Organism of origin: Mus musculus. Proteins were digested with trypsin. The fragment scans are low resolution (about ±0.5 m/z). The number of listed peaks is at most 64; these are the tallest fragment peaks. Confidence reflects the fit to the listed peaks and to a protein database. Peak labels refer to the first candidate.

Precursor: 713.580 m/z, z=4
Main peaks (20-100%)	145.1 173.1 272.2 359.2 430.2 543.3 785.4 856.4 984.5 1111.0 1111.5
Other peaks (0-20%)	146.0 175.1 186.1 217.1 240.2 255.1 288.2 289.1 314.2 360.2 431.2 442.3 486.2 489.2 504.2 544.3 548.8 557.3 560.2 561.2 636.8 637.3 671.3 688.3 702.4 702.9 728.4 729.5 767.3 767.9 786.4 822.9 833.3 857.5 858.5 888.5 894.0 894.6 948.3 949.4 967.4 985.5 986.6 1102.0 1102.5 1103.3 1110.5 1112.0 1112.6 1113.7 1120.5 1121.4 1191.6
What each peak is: a2 145.1, b2 173.1, y1 175.1, y2-NH3 255.1, y2 272.2, b3 288.2, y3 359.2, y3 13C 360.2, y4 430.2, y4 13C 431.2, b5-H2O 486.2, b5 504.2, y5 543.3, y5 13C 544.3, y12 2+ 636.8, y6 671.3, y13 2+ 702.4, y7 728.4, y14 2+ 767.3, y8 785.4, y8 13C 786.4, y9 856.4, y9 13C 857.5, y24 3+ 894.0, y10-NH3 967.4, y10 984.5, y10 13C 985.5, b10-H2O 1102.5, y20 2+ 1110.5, y11 1112.6, y11 13C 1113.7, b10 1120.5, b10 13C 1121.4, b11 1191.6
Likeliest peptide: TADSEKPFEDAQEMC[+57.0215]KQAGGQLASPR
Confidence: confident, 99%
PTMs: carbamidomethylation on C15
Molecular formula: C117H187N35O44S2
Explained intensity: 71%
Source protein: Pulmonary surfactant-associated protein D (Sftpd, P50404)
Position in protein: 266-291
Taxon: Mus musculus
Order taken from the database: T1-A2, S4-E5, P7-D10